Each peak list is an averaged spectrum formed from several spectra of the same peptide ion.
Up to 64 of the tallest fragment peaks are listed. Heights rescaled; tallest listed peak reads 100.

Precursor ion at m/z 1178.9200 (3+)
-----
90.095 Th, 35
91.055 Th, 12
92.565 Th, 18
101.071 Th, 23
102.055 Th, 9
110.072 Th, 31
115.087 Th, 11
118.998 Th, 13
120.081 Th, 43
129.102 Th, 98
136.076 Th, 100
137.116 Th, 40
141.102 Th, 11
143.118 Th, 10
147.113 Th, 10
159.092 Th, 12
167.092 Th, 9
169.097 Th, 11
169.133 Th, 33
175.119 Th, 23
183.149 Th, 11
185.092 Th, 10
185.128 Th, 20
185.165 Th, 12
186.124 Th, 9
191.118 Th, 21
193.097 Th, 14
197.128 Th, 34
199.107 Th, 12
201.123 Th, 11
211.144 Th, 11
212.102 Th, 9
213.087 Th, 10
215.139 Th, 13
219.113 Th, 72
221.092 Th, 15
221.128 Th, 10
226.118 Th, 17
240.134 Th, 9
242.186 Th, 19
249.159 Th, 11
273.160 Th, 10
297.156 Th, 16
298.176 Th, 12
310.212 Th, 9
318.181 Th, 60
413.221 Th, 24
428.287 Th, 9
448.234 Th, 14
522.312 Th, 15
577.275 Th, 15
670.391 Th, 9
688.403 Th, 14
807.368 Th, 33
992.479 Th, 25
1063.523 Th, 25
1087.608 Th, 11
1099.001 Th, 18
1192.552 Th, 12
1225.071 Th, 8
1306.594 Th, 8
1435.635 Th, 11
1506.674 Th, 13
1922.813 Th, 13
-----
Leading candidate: FAVLKEQGLTPVLCIGETEAENEAGKTEEVCAR
Est. probability: 90%
Lower-ranked matches: none
Molecular formula: C151H248N40O53S2; Bond coverage: 15 of 32
Peak assignments:
-----
90.095 Th, 35 = ?
91.055 Th, 12 = ?
92.565 Th, 18 = ?
101.071 Th, 23 = Q immonium
102.055 Th, 9 = E immonium
110.072 Th, 31 = ?
115.087 Th, 11 = ?
118.998 Th, 13 = ?
120.081 Th, 43 = F immonium
129.102 Th, 98 = ?
136.076 Th, 100 = ?
137.116 Th, 40 = ?
141.102 Th, 11 = ?
143.118 Th, 10 = ?
147.113 Th, 10 = ?
159.092 Th, 12 = ?
167.092 Th, 9 = ?
169.097 Th, 11 = ?
169.133 Th, 33 = ?
175.119 Th, 23 = y1
183.149 Th, 11 = ?
185.092 Th, 10 = ?
185.128 Th, 20 = ?
185.165 Th, 12 = ?
186.124 Th, 9 = ?
191.118 Th, 21 = a2
193.097 Th, 14 = ?
197.128 Th, 34 = ?
199.107 Th, 12 = ?
201.123 Th, 11 = ?
211.144 Th, 11 = ?
212.102 Th, 9 = ?
213.087 Th, 10 = ?
215.139 Th, 13 = ?
219.113 Th, 72 = b2
221.092 Th, 15 = ?
221.128 Th, 10 = ?
226.118 Th, 17 = ?
240.134 Th, 9 = ?
242.186 Th, 19 = ?
249.159 Th, 11 = ?
273.160 Th, 10 = ?
297.156 Th, 16 = ?
298.176 Th, 12 = internal TPV
310.212 Th, 9 = internal PVL
318.181 Th, 60 = b3
413.221 Th, 24 = internal PVLC
428.287 Th, 9 = ?
448.234 Th, 14 = y4
522.312 Th, 15 = ?
577.275 Th, 15 = y5
670.391 Th, 9 = b6-H2O
688.403 Th, 14 = b6
807.368 Th, 33 = y7
992.479 Th, 25 = y9
1063.523 Th, 25 = y10
1087.608 Th, 11 = b10
1099.001 Th, 18 = ?
1192.552 Th, 12 = y11
1225.071 Th, 8 = ?
1306.594 Th, 8 = y12
1435.635 Th, 11 = y13
1506.674 Th, 13 = y14
1922.813 Th, 13 = y18
-----

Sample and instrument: Organism: Escherichia coli. Peptide fragmentation: HCD.